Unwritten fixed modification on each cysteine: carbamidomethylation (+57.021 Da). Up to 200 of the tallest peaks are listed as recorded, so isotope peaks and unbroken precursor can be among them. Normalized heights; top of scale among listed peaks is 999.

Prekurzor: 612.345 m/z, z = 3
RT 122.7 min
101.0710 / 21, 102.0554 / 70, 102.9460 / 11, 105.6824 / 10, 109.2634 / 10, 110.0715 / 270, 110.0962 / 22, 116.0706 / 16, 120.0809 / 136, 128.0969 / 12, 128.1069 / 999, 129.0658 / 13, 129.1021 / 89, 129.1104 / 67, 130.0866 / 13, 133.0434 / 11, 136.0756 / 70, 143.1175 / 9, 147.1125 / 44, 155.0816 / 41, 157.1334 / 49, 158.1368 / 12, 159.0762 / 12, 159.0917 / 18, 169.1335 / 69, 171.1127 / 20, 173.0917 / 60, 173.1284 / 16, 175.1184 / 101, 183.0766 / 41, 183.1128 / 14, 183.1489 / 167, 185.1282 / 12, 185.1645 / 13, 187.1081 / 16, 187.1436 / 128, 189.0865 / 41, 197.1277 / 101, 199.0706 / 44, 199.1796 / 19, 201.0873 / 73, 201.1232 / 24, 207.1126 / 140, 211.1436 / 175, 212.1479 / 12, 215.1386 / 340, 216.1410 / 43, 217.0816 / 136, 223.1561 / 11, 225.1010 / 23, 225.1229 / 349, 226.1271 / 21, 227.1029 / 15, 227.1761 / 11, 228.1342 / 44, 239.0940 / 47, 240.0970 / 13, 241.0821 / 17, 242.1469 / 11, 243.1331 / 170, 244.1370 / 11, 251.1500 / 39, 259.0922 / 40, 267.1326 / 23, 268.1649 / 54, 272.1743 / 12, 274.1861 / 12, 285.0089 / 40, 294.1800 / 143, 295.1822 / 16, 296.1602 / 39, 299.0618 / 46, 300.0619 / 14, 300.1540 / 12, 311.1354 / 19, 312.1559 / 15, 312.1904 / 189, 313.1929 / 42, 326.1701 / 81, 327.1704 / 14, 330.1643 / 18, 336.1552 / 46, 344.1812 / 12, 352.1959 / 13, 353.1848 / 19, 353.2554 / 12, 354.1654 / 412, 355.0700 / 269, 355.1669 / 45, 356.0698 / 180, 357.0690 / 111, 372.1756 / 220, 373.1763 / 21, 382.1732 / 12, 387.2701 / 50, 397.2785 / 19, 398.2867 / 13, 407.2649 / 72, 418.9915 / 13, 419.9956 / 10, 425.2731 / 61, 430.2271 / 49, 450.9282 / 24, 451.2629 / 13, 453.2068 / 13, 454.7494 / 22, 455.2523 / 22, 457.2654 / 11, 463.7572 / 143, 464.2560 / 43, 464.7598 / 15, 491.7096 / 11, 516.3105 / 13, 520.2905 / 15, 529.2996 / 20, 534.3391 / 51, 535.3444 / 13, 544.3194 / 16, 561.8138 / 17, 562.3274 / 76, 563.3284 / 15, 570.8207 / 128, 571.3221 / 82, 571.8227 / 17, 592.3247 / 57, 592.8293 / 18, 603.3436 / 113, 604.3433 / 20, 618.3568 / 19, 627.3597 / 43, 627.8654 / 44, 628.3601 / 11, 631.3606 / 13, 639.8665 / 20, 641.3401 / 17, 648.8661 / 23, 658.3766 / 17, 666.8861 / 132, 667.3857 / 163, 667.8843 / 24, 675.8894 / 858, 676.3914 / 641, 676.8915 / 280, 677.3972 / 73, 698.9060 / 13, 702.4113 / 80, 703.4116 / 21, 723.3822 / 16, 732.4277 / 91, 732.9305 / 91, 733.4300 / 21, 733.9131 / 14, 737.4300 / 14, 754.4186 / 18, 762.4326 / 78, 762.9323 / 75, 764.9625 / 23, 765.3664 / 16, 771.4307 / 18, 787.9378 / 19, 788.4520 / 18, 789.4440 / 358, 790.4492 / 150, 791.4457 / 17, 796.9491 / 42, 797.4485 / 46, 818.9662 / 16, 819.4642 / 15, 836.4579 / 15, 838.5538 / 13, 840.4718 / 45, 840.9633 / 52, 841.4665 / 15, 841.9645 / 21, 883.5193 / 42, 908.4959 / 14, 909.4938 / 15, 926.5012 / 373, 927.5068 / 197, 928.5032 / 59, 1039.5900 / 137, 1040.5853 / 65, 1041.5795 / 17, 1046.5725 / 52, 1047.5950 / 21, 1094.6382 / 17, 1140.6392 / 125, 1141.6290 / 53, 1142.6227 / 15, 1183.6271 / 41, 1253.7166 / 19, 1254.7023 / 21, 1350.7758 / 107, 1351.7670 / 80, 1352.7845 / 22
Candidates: {"[Acetyl]-LSEIPLTLHSVSELVR": "80%"}
Explained peaks: [(102.06, "immonium E"), (110.07, "immonium H"), (128.11, "a1"), (129.11, "a1 13C"), (175.12, "y1"), (183.15, "int IP-CO"), (187.11, "int SV"), (189.09, "int SE-CO"), (199.07, "int SE-H2O"), (211.14, "int IP"), (212.15, "int IP 13C"), (215.14, "a2"), (216.14, "a2 13C"), (217.08, "int SE"), (223.16, "int LH-CO"), (225.12, "b2-H2O"), (226.13, "b2-H2O 13C"), (243.13, "b2"), (244.14, "b2 13C"), (251.15, "int LH"), (274.19, "y2"), (294.18, "int PLT-H2O"), (295.18, "int PLT-H2O 13C"), (312.16, "int SEI-H2O"), (312.19, "int PLT"), (313.19, "int PLT 13C"), (330.16, "int SEI"), (344.18, "a3"), (352.20, "int TLH"), (354.17, "b3-H2O"), (355.17, "b3-H2O 13C"), (372.18, "b3"), (373.18, "b3 13C"), (387.27, "y3"), (425.27, "int IPLT"), (454.75, "y8-H2O(2+)"), (455.25, "y8-H2O(2+) 13C"), (463.76, "y8(2+)"), (464.26, "y8(2+) 13C"), (464.76, "y8(2+) 13C2"), (516.31, "y4"), (561.81, "y10-H2O(2+)"), (570.82, "y10(2+)"), (571.32, "y10(2+) 13C"), (571.82, "y10(2+) 13C2"), (603.34, "y5"), (604.34, "y5 13C"), (618.36, "y11-H2O(2+)"), (627.36, "y11(2+)"), (627.87, "y11(2+) 13C"), (666.89, "y12-H2O(2+)"), (667.39, "y12-H2O(2+) 13C"), (667.88, "y12-H2O(2+) 13C2"), (675.89, "y12(2+)"), (676.39, "y12(2+) 13C"), (676.89, "y12(2+) 13C2"), (677.40, "y12(2+) 13C3"), (702.41, "y6"), (703.41, "y6 13C"), (732.43, "y13(2+)"), (732.93, "y13(2+) 13C"), (733.43, "y13(2+) 13C2"), (771.43, "y7-H2O"), (789.44, "y7"), (790.45, "y7 13C"), (791.45, "y7 13C2"), (796.95, "y14(2+)"), (797.45, "y14(2+) 13C"), (840.47, "y15(2+)"), (908.50, "y8-H2O"), (909.49, "y8-H2O 13C"), (926.50, "y8"), (927.51, "y8 13C"), (928.50, "y8 13C2"), (1039.59, "y9"), (1040.59, "y9 13C"), (1041.58, "y9 13C2"), (1140.64, "y10"), (1253.72, "y11"), (1350.78, "y12")]

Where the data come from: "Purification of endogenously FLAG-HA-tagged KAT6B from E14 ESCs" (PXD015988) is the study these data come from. The sample was taken from Mus musculus. Enzyme used for proteolysis: trypsin. Instrument and fragmentation method: Orbitrap Fusion Lumos, HCD.